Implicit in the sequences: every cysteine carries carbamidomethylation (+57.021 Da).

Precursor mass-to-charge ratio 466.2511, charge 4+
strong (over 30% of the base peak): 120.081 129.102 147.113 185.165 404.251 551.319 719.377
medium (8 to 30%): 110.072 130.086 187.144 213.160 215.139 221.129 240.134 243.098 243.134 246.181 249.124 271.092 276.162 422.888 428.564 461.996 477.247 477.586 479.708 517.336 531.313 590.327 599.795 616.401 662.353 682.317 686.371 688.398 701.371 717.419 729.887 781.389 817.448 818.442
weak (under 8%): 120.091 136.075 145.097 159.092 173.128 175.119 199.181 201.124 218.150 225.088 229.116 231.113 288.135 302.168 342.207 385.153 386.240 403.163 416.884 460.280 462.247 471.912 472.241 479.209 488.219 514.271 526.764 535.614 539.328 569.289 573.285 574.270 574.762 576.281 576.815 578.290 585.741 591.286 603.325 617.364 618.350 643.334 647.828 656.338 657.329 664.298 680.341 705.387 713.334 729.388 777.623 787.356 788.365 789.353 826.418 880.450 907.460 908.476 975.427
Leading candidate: KEFGGGHIKDELFGTVK
Assignment confidence: very strong, 99%
Other contenders: n/a
Modifications: none | Molecular formula: C85H132N22O25 | Bond coverage: 11 of 16 | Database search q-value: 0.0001 | Protein's organism: Mus musculus | Neutral mass: 1860.975 Da | Stretches of unproven order: K1-E2, D10-E11, G14-T15
Peak labels:
* 110.072 = imm H
* 120.081 = imm F
* 129.102 = y1-H2O
* 130.086 = y1-NH3
* 147.113 = y1
* 240.134 = b2-H2O
* 246.181 = y2
* 276.162 = y5²⁺
* 386.240 = y4-H2O
* 404.251 = y4
* 461.996 = prec-NH3⁴⁺
* 462.247 = prec-NH3⁴⁺ iso1
* 526.764 = b10-NH3²⁺
* 535.614 = y15³⁺
* 551.319 = y5
* 576.281 = b6
* 591.286 = b11-NH3²⁺
* 599.795 = b11²⁺
* 647.828 = b12-NH3²⁺
* 656.338 = b12²⁺
* 713.334 = b7
* 729.388 = y14²⁺
* 729.887 = y14²⁺ iso1
* 826.418 = b8
* 908.476 = y8

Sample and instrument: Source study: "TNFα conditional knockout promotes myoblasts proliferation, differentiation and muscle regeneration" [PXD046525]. The analysed material came from Mus musculus. Conditions of this sample: material: primary myoblasts; genotype: floxed control (Tnf flox); time: 2 days differentiation; extract: cytoplasmic protein fraction. Protein cleavage by trypsin. Measured on Orbitrap Exploris 480 (HCD).